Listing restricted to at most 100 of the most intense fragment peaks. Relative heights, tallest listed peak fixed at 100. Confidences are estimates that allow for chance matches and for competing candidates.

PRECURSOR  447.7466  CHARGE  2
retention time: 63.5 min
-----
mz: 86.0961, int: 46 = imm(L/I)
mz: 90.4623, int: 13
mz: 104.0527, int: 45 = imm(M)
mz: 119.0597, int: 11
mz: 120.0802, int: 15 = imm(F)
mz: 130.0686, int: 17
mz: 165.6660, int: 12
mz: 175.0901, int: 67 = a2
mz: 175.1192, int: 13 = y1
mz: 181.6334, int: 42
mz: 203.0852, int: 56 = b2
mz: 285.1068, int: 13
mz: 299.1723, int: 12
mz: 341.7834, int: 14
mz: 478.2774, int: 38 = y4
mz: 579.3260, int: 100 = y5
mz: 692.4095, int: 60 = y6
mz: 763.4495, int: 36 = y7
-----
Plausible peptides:
1) MALTFVGR (prob. 99%)
Mods: none; Matched intensity: 78%; Measured neutral mass: 893.479 Da; Order not fixed by the main ion series: F5-G7

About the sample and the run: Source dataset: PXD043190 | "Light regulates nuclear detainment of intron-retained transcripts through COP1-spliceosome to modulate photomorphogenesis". Taxon: Arabidopsis thaliana. Digestion of the proteins employed trypsin. Instrument = Orbitrap Fusion; fragmentation = HCD.